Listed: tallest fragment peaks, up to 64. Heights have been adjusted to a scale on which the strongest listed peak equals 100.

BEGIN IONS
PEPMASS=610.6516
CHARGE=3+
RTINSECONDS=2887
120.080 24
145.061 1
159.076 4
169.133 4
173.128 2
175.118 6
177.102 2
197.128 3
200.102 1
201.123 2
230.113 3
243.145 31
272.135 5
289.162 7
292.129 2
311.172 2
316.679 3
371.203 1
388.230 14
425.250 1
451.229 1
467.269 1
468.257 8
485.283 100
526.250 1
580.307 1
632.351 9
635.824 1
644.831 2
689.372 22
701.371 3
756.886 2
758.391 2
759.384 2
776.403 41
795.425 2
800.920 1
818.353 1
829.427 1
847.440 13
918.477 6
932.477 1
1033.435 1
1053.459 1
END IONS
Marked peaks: y4 at 526.250, y7 at 795.425, y8 at 932.477, y11++ at 580.307, y12++ at 644.831, y13++ at 701.371, y15++ at 800.920, b2 at 159.076, b3 at 230.113, y12-H2O++ at 635.824, y14-NH3++ at 756.886
Peptide call: TGAAQIEGGIHGLVSYEK
Chance of being right: 90%
Modified residues: none
Calculated mass: 1828.9319 Da
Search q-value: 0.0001
Precursor neutral mass: 1828.933 Da

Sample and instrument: The biological source of the sample is Arabidopsis thaliana. Sample details: material: seedlings; time: 1 week old; genotype: wild type; treatment: GFP-Trap pull-down; extract: GFP-Trap immunoprecipitate, on-bead digest. The peptides come from proteins digested with trypsin. Tandem mass spectra were obtained on Orbitrap Eclipse by means of HCD fragmentation.